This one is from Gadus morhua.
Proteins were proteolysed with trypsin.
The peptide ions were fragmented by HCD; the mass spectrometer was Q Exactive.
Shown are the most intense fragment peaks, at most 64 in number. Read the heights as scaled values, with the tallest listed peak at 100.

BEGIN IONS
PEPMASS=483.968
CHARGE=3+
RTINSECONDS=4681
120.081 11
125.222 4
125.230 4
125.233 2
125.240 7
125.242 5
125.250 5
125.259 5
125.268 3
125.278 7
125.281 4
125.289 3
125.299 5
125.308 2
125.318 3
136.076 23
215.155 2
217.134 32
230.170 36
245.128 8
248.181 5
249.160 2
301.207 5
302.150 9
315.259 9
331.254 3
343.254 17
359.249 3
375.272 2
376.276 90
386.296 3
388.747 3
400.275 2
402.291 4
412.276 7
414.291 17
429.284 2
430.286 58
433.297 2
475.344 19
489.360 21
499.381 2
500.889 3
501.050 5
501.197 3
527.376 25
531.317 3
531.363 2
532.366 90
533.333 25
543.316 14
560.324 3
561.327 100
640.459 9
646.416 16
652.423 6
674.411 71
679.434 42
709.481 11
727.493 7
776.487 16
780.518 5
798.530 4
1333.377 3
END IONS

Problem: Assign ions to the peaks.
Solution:
imm F	120.081
internal PF-CO	217.134
whole tag	230.170
internal PF	245.128
internal PFG	302.150
a1	315.259
b1	343.254
y1-NH3	359.249
y1	376.276
y5²⁺	388.747
a2	402.291
b2-H2O	412.276
b2	430.286
y2	475.344
y3	532.366
a3	533.333
b3-H2O	543.316
b3	561.327
a4	646.416
b4	674.411
y4	679.434
y5	776.487

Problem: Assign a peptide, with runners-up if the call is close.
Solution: [+229.1629]-ISMLPFGVK[+229.1629]
Match probability: 99%
Probable second peptide in the scan: [+229.1629]-ALLLSAYIK[+229.1629] (3+), giving b2 414.291, y2 489.360, b3 527.376, b4 640.459, y3 652.423, b5 727.493, b6 798.530